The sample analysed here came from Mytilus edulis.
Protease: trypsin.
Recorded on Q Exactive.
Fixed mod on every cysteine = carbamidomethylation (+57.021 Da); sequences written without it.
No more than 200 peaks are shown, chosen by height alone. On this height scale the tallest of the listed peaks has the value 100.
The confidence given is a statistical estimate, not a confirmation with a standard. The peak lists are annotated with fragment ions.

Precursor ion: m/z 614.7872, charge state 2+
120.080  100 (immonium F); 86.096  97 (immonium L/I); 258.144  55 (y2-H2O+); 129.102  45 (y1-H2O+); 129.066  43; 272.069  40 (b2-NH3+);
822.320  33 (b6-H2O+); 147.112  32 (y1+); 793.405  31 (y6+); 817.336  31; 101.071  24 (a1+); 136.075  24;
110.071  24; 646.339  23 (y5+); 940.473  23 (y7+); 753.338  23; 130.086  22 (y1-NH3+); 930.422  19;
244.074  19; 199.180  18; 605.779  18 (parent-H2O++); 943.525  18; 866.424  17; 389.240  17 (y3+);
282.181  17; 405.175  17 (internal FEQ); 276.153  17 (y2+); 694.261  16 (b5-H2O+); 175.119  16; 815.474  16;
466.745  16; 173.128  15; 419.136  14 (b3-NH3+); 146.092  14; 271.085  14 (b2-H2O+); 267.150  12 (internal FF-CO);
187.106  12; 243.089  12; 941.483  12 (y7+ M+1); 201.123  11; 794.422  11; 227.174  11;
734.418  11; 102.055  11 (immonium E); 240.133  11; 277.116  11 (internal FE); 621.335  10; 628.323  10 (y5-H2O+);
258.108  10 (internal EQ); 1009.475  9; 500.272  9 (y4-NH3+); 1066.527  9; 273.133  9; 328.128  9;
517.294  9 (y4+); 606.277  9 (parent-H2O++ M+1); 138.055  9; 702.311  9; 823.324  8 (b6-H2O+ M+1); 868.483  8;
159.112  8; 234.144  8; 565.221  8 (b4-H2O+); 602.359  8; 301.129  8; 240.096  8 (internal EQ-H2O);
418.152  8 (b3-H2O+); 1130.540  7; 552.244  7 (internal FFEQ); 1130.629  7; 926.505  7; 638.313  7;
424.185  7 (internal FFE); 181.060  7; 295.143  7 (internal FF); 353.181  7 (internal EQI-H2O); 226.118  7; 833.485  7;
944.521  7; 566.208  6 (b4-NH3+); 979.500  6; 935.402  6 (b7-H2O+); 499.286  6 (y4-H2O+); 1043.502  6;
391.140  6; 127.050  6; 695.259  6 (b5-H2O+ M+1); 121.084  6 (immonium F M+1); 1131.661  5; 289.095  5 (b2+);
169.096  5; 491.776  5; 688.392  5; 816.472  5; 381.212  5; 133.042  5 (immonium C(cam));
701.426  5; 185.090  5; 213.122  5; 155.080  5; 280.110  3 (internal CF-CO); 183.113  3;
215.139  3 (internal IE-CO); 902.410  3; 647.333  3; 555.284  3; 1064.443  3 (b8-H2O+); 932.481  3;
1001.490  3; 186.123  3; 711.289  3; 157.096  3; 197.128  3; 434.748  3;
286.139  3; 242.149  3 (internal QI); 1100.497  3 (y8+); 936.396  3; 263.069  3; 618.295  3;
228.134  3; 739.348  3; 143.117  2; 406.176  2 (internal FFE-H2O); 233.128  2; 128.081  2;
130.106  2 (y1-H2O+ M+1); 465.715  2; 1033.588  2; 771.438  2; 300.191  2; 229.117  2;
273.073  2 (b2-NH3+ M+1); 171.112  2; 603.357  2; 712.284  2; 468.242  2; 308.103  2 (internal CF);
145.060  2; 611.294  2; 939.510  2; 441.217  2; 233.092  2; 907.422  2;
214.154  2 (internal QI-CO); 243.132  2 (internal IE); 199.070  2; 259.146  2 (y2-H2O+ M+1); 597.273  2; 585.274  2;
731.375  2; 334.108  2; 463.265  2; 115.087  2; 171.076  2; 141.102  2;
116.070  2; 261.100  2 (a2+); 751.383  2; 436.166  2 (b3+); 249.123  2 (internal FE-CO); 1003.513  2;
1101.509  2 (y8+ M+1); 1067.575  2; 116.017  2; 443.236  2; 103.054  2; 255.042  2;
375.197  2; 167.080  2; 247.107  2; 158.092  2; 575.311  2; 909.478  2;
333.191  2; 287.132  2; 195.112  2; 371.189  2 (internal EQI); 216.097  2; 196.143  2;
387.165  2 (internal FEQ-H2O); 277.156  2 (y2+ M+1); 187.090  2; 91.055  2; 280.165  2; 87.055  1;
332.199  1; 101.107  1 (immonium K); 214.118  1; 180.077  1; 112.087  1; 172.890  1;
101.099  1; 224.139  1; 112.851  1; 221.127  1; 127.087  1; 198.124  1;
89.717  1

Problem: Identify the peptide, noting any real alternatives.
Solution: QCFFEQIEK, 0.99
Likely interfering peptide: VSLIDM(ox)SSFSK, charge 2, m/z 615.31; its peaks: b2+ 187.106, y2+ 234.144, b3+ 300.191, y3+ 381.212, y4+ 468.242, y6+ 702.311, y7+ 817.336, y8+ 930.422, y9+ 1043.502, y10+ 1130.540